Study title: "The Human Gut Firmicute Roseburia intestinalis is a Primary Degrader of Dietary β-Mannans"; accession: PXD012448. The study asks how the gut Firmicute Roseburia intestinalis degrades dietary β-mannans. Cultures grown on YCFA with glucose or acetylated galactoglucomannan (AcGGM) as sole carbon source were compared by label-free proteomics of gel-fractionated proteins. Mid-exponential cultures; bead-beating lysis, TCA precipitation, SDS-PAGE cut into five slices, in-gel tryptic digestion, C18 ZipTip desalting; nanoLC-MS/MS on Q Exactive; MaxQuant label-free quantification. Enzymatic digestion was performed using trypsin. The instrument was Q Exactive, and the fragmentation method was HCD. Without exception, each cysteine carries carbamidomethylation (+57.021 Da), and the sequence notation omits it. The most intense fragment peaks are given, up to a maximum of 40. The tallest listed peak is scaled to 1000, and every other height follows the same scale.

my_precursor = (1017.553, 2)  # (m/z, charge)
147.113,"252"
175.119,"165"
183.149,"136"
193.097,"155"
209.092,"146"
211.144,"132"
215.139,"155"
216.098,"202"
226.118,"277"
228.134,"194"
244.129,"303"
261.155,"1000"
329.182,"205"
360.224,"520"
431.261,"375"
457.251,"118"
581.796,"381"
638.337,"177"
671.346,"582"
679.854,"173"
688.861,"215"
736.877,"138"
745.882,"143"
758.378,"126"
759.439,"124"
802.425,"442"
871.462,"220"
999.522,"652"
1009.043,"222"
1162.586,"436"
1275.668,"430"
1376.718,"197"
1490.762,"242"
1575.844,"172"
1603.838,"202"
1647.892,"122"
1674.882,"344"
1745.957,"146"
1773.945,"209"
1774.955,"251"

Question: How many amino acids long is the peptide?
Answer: 18 residues long.

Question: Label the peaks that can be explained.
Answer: 147.113: y1, 261.155: y2, 360.224: y3, 431.261: y4, 759.439: y7, 671.346: b6, 758.378: b7, 871.462: b8, 999.522: b9, 1162.586: b10, 581.796: b10++, 1275.668: b11, 638.337: b11++, 1376.718: b12, 688.861: b12++, 1490.762: b13, 745.882: b13++, 1603.838: b14, 802.425: b14++, 1674.882: b15, 1773.945: b16, 244.129: y2-NH3, 679.854: b12-H2O++, 736.877: b13-H2O++, 1575.844: a14, 1745.957: a16, 1009.043: prec-NH3++, 215.139: TL internal, 216.098: TN internal, 228.134: NL internal, 329.182: SLQ internal, 1774.955: b16 13C

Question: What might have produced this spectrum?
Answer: RGQTLDSLQYLTNLAVNK
Posterior probability: 0.99

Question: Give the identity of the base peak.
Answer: The m/z 261.155 peak is y2, meaning the last 2 residues (NK), charge 1+.

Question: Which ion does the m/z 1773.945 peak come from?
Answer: At m/z 1773.945: b16, corresponding to the first 16 residues (RGQTLDSLQYLTNLAV), charge 1+.

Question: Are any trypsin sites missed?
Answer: The peptide has 1, after R1.

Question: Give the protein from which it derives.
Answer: RNA-binding protein KhpB (khpB, C7GCL1), residues 107 to 124.